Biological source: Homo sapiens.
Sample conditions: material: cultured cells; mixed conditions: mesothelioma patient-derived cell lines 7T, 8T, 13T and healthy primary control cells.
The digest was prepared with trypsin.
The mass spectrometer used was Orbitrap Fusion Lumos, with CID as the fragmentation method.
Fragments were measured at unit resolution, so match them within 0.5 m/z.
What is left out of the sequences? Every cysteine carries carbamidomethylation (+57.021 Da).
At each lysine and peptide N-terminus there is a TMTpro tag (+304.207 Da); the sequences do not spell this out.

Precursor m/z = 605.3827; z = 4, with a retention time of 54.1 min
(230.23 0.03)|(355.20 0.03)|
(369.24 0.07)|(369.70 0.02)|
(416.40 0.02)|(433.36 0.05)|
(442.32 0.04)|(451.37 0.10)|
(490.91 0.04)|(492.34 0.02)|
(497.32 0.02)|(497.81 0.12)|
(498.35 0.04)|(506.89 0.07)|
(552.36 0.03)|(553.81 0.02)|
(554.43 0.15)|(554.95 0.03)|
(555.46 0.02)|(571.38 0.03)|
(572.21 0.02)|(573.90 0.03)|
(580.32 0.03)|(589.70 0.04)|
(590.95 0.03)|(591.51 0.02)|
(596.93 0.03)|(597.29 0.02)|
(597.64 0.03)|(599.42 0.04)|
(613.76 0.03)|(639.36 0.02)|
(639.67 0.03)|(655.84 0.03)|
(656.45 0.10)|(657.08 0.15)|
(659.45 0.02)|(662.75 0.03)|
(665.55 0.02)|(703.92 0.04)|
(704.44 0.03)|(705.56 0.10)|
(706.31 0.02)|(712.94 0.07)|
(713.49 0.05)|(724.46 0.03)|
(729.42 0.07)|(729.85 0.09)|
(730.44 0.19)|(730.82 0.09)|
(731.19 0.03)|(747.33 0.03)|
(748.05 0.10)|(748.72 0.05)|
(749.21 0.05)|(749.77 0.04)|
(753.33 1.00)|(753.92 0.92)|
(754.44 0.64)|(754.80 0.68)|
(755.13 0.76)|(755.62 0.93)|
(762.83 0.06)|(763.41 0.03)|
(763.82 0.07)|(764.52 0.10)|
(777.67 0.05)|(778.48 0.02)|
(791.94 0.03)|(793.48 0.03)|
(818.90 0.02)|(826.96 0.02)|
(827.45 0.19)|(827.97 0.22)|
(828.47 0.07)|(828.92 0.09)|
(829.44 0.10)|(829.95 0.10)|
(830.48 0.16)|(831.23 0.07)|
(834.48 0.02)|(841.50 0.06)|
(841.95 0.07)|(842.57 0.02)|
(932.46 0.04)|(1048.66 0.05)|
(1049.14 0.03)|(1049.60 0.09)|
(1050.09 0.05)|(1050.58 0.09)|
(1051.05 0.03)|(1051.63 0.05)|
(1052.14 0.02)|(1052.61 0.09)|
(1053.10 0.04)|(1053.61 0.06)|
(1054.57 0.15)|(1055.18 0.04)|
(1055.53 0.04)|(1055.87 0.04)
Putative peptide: KQEIVAEKEK
How sure: 0.90
Mods: only the fixed ones | Formula: C84[13C]28H192N18[15N]8O30 | Calculated mass: 2417.5000 Da | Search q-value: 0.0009 | From protein: Coronin-1C (CORO1C, Q9ULV4) | Location: 205-214 | Measured neutral mass: 2417.502 Da
Peak identities:
b4++: 554.43
b3++: 497.81
y6++: 656.45
y1: 451.37
y2: 580.32